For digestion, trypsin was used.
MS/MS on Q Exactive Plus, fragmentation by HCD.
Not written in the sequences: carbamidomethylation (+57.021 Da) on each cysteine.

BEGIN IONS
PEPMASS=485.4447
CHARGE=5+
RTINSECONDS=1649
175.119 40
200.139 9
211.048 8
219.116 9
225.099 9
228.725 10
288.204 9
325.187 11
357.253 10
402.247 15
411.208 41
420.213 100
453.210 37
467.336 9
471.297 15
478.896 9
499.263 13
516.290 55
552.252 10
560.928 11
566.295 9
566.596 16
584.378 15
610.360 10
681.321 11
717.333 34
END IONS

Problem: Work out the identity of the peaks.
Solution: 175.12 y1; 288.20 y2; 402.25 y3; 516.29 y4; 225.10 b2; 453.21 b4; 566.30 b5; 681.32 b6; 717.33 b12^2+; 566.60 b14^3+; 499.26 y4-17; 325.19 int(PLN)

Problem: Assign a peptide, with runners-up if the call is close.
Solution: HSDIIDQKTEEHYTPLNNIR - 99%

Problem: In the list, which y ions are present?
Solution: y1, y2, y3 and y4.

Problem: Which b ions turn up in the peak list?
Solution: b2, b4, b5, b6, b12 and b14.

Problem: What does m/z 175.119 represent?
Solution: m/z 175.119 = y1; the last residue (R), charge 1+.

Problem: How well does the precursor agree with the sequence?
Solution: The error is -0.2 ppm, given a calculated m/z of 485.4448.